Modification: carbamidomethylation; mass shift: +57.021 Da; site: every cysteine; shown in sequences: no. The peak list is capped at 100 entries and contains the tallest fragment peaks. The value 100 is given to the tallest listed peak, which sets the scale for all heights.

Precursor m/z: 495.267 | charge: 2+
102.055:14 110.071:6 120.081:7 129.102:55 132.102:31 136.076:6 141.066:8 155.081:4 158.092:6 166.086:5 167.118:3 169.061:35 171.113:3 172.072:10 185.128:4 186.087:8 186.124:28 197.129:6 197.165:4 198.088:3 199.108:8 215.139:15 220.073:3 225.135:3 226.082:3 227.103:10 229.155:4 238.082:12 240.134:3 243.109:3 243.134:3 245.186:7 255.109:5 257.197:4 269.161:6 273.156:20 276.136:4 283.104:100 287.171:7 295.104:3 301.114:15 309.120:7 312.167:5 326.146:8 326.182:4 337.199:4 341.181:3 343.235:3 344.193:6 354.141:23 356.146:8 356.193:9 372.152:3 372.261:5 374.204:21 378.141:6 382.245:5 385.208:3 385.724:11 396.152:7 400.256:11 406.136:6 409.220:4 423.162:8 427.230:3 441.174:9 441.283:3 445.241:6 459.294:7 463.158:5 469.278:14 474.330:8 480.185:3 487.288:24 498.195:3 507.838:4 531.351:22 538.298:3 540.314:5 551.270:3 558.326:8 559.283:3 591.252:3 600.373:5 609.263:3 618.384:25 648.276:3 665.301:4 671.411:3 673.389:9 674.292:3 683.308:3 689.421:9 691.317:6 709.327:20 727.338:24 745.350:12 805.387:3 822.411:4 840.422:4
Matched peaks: 102.06 a1; 132.10 y1; 169.06 b2-H2O; 243.11 int(GNA); 245.19 y2; 269.16 int(GKT-H2O); 273.16 int(SGK); 283.10 b3-H2O; 287.17 int(GKT); 301.11 b3; 343.24 int(KTL); 344.19 int(ASGK); 354.14 b4-H2O; 372.15 b4; 374.20 int(SGKT); 400.26 int(GKTL); 441.17 b5-H2O; 474.33 y4; 498.20 b6-H2O; 531.35 y5; 600.37 y6-H2O; 618.38 y6; 671.41 y7-H2O; 689.42 y7; 727.34 b8-H2O; 745.35 b8; 840.42 b9-H2O
Plausible peptides:
1) EGNASGKTLL, probability 99%
Modified residues: none; Cleavages seen: 6 of 9; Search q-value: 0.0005; Organism: Caenorhabditis elegans; Observed mass: 988.519 Da; Order taken from the database: E1-N3, K7-T8

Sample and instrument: This one is from Caenorhabditis elegans. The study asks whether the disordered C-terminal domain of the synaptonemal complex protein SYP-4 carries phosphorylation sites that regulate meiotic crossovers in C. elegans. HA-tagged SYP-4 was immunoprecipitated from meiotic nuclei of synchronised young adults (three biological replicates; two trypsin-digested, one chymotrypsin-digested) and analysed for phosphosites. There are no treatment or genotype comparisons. Recorded for this sample: strain: syp-4::ha(ie29); gfp::cosa-1(meIs8); genotype: HA-tagged SYP-4, GFP-tagged COSA-1; material: meiotic nuclei from germline; time: young adult (48 hours after L1); medium: peptone-enriched nematode growth medium with E. coli OP50; treatment: bait: anti-HA antibody (SYP-4::HA); extract: anti-HA immunoprecipitation, in-gel digestion. Proteolysis: chymotrypsin.